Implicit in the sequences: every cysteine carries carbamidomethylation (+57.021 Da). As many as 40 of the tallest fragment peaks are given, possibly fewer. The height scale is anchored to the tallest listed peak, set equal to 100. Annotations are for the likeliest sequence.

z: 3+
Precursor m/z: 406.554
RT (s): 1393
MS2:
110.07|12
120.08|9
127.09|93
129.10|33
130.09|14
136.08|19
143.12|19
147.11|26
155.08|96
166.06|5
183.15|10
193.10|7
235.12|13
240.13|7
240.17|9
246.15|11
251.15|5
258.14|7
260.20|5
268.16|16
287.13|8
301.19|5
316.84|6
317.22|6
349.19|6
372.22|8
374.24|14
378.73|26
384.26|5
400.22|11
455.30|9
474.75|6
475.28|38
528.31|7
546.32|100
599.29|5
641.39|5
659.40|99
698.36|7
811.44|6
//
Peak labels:
y1+	147.11
y2+	258.14
b4+	384.26
b5+	455.30
y1-H2O+	129.10
y1-NH3+	130.09
y2-H2O+	240.13
immonium Y	136.08
Top candidate: KALAAAGYDVE(-18.01)K - doubtful / KALAAAGYD(-18.01)VEK - doubtful
These differ only in where the modification sits.
Measured neutral mass: 1216.640 Da

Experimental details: The sample material stems from Homo sapiens. Sample details: strain: A549; material: cell lysate immunoprecipitate; extract: anti-FLAG immunoprecipitation. Cleaved with trypsin. Spectra were acquired by HCD fragmentation; the instrument was Orbitrap Exploris 480.